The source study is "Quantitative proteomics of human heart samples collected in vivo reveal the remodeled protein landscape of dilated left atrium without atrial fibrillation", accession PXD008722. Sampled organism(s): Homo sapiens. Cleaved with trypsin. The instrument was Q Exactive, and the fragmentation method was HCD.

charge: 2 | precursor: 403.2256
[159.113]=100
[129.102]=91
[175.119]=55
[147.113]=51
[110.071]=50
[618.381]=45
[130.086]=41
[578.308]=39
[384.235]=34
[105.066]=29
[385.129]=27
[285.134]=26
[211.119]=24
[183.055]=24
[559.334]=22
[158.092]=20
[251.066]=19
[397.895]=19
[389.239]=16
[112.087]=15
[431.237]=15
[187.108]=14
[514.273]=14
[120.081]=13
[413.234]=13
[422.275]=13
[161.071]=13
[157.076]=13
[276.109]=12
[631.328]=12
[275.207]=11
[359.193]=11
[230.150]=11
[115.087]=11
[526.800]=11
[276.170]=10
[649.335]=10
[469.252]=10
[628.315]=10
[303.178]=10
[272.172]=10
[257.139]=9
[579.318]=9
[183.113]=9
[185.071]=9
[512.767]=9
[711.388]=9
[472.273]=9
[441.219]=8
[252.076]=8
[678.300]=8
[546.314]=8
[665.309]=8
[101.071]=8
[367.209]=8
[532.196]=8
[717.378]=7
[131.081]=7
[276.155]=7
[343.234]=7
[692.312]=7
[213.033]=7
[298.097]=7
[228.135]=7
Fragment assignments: y1 (175.119), y3 (303.178), y4 (431.237), y5 (578.308), b6 (631.328), y1-17 (158.092), y6-17 (717.378), y6-17^2+ (359.193), b2-17 (211.119), imm Q (101.071), imm R-17 (112.087), imm F (120.081)
Best candidate: ARFQAGR
Probability correct: 98%
Close rivals: none
Monoisotopic mass: 804.4355 Da
Bonds covered: 4 of 6
From protein: Secernin-2 (SCRN2, Q96FV2)
Stretches of unproven order: A1-R2, A5-G6